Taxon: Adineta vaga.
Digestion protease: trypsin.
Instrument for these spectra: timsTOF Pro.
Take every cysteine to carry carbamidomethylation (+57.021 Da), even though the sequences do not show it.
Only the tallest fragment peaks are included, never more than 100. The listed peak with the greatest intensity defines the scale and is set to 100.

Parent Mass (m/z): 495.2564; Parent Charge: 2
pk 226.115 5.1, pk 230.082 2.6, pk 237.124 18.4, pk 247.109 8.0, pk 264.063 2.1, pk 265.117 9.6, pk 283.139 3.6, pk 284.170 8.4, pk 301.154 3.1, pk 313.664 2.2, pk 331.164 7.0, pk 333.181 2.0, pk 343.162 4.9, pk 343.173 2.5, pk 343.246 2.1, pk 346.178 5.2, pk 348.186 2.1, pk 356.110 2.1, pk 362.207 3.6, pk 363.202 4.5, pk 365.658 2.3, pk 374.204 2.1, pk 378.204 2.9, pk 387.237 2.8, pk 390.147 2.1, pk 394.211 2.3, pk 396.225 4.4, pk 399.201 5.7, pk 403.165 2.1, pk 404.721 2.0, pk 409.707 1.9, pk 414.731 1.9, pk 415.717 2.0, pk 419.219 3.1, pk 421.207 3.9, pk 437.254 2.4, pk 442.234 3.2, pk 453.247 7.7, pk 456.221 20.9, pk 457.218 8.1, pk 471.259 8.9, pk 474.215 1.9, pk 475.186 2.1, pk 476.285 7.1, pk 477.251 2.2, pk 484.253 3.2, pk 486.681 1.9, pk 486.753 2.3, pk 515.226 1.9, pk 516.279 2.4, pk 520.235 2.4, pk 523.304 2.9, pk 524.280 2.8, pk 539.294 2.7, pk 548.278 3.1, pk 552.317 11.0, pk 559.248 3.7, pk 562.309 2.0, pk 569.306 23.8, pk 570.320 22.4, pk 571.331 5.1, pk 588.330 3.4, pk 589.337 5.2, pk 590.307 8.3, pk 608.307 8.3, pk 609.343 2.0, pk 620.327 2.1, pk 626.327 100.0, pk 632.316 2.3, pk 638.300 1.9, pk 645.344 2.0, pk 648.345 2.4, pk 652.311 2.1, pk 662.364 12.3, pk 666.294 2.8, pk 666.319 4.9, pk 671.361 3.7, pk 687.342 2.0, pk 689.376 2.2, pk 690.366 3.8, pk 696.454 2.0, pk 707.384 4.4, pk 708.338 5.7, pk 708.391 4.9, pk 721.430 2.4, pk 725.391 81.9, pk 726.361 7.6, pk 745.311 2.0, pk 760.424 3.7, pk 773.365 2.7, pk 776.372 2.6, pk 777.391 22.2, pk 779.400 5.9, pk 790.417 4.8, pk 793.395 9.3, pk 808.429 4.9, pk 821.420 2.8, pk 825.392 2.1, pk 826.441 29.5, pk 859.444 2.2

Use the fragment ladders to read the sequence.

The uncharged mass of the precursor at m/z 495.2564 (2+) is 988.498 Da.

The y ladder begins at 19.018 (water plus a proton) and is read from the C-terminus:
y2 284.170: +265.152 = a gap that fits H + K (order open)
y3 399.201: +115.031 = D
y4 456.221: +57.020 = G
y5 569.306: +113.085 = L/I
y6 626.327: +57.021 = G
y7 725.391: +99.064 = V
y8 826.441: +101.050 = T
Spacing between the final y ion and MH+: 163.06 = Y

b ions: N-terminus first, starting mass one proton (1.007):
b2 265.117: +264.110 = a gap that fits T + Y (order open)
b? 421.207: +156.090 = a gap that fits R, or G + V (order open)

So far the sequence reads YTVGLGD<gap 265.152>, with masses in place of the unread parts. Each L may be isoleucine.

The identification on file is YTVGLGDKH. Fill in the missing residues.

KH weighs 265.154, for the gap of 265.152.
Whole peptide: calculated 988.498 Da, measured 988.498.

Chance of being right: 99%
Peaks accounted for: [(237.124, "a2"), (247.109, "b2-18"), (265.117, "b2"), (284.170, "y2"), (313.664, "y6^2+"), (343.162, "int(GLGD)"), (346.178, "b3-18"), (363.202, "y7^2+"), (399.201, "y3"), (404.721, "y8-18^2+"), (421.207, "b4"), (456.221, "y4"), (516.279, "b5-18"), (569.306, "y5"), (608.307, "y6-18"), (626.327, "y6"), (707.384, "y7-18"), (725.391, "y7"), (808.429, "y8-18"), (826.441, "y8")]